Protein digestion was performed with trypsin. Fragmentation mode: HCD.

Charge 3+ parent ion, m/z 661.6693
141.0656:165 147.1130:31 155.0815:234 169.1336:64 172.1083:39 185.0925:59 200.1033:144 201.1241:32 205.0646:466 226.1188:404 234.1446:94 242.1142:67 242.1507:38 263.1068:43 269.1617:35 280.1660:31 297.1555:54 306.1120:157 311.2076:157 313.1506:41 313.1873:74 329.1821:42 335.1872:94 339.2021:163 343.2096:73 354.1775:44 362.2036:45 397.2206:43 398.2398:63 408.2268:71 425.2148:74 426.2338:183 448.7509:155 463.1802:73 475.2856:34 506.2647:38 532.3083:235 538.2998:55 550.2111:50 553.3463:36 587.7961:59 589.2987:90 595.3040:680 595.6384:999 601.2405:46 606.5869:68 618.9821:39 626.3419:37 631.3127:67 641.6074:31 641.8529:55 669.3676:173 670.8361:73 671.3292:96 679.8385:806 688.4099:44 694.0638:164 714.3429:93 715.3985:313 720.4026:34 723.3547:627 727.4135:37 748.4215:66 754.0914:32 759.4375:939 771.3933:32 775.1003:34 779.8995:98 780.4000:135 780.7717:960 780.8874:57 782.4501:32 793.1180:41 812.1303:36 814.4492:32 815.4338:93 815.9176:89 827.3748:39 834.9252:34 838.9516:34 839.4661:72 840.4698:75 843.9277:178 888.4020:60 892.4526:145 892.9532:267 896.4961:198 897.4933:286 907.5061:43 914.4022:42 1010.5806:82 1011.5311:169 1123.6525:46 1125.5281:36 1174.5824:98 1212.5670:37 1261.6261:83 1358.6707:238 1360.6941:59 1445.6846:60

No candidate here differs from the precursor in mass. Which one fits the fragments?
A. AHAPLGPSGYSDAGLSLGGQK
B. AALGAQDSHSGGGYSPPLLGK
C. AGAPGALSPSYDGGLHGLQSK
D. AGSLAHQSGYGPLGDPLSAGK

Option C. Matching b and y ions: 2 for A, 3 for B, 28 for C and 5 for D.

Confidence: 99%
Fragment assignments: 595.6384 y18+++ isotope | 679.8385 y13++ | 595.3040 y18+++ | 723.3547 y14++ | 226.1188 int GAP | 892.9532 y18++ isotope | 1358.6707 y13 | 532.3083 y5 | 896.4961 y9 | 426.2338 int PGALS | 843.9277 y17++ | 669.3676 y6 | 1011.5311 y10 | 339.2021 int PGAL | 448.7509 y9++ | 892.4526 y18++ | 200.1033 b3 | 780.4000 y15++ isotope | 1174.5824 y11 | 779.8995 y15++ | 671.3292 y13-NH3++ | 234.1446 y2 | 335.1872 y6++ | 714.3429 y14-H2O++ | 1261.6261 y12 | 840.4698 y8 isotope | 425.2148 b6 | 670.8361 y13-H2O++ | 463.1802 int PSYD | 839.4661 y8 | 631.3127 y12++ | 587.7961 y11++ | 538.2998 b7 | 297.1555 b4 | 362.2036 y3 | 354.1775 b5 | 397.2206 a6 | 329.1821 int LQS | 618.9821 y19+++ | 172.1083 a3 | 506.2647 y10++ | 242.1507 int GAL | 269.1617 a4 | 834.9252 y17-H2O++ | 475.2856 y4 | 782.4501 y7 | 147.1130 y1